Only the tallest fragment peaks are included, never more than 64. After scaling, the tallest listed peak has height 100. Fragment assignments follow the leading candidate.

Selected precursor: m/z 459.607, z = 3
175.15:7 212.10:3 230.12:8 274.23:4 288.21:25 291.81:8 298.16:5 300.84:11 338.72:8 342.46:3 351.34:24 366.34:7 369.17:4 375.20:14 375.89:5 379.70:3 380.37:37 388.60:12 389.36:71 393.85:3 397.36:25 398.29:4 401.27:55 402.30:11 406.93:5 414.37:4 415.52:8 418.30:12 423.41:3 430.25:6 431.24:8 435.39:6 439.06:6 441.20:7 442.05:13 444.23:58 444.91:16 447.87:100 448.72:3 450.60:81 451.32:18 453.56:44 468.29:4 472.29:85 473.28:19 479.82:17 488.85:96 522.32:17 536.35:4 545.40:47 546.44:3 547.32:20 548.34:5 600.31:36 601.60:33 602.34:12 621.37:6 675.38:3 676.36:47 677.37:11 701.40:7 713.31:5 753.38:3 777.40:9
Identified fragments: 175.15 is y1 +R, 288.21 is y2 +L, 401.27 is y3 +L, 472.29 is y4 +A, 600.31 is y5 +Q, 300.84 is y5++, 701.40 is y6 +T, 351.34 is y6++, 418.30 is b1 +(+304.21)-L, 547.32 is b2 +E, 676.36 is b3 +E, 338.72 is b3++, 777.40 is b4 +T, 389.36 is b4++, 488.85 is b6++ +QA, 545.40 is b7++ +L, 601.60 is b8++ +L, 380.37 is b4-H2O++, 444.23 is b5-H2O++, 479.82 is b6-H2O++, 402.30 is y3 13C, 473.28 is y4 13C, 548.34 is b2 13C, 677.37 is b3 13C
Proposed sequence: (+304.21)-LEETQALLR, probability 0.99
Formula: C54[13C]7H106N14[15N]2O19; Theoretical neutral mass: 1375.7996 Da; Neutral mass: 1375.799 Da; Residues whose order the peaks leave open: none

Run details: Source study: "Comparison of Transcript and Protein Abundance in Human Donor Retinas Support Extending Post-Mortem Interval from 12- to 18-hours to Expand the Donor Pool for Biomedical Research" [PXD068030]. The origin of the sample is Homo sapiens. The sample: material: retina (macular punch inferior to fovea); mixed in multiplex: post-mortem interval 12 h and 18 h, 7 donors; fraction: high pH fraction 22% acetonitrile. Protease for the digest: trypsin. These are CID spectra acquired on Orbitrap Eclipse. Fragment masses are of low resolution, good to about 0.5 m/z.